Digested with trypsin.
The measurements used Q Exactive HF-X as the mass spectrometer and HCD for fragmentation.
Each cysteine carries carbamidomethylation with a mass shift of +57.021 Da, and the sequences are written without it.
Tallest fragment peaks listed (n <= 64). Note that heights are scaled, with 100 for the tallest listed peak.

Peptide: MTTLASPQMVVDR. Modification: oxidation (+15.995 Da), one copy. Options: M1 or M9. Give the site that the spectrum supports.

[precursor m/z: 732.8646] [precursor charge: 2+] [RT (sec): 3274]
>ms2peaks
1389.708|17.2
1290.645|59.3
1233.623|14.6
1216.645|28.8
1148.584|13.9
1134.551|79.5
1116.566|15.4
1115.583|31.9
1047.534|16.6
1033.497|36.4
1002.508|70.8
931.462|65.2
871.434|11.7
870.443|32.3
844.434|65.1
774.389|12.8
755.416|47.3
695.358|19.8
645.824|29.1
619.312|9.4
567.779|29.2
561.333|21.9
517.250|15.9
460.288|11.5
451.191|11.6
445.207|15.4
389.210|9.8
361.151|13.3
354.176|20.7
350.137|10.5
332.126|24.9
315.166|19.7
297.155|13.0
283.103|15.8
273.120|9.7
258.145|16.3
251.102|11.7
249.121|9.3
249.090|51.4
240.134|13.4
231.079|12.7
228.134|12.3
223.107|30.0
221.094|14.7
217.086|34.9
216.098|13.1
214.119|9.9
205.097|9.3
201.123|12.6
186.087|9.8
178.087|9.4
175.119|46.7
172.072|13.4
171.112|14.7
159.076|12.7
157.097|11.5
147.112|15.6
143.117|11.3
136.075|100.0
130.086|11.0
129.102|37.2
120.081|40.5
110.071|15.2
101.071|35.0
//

y7 at 844.434, y8 at 931.462 and y9 at 1002.508 can be explained by M1 but not by M9. Modification site M1, peptide M[+15.9949]TTLASPQMVVDR.

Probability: 99%
Peak annotations: 175.119 y1, 389.210 y3, 844.434 y7, 931.462 y8, 1002.508 y9, 1115.583 y10, 1216.645 y11, 249.090 b2, 350.137 b3, 273.120 y2-NH3, 231.079 b2-H2O, 332.126 b3-H2O, 445.207 b4-H2O, 221.094 a2, 101.071 Q immonium
Likely co-fragmented peptide: YSQGNVSAVGVTYDGHTALTR (3+, m/z 732.70): 251.102 b2, 460.288 y4, 561.333 y5, 755.416 y7, 870.443 y8, 1033.497 y9, 1134.551 y10, 1233.623 y11, 1290.645 y12, 1389.708 y13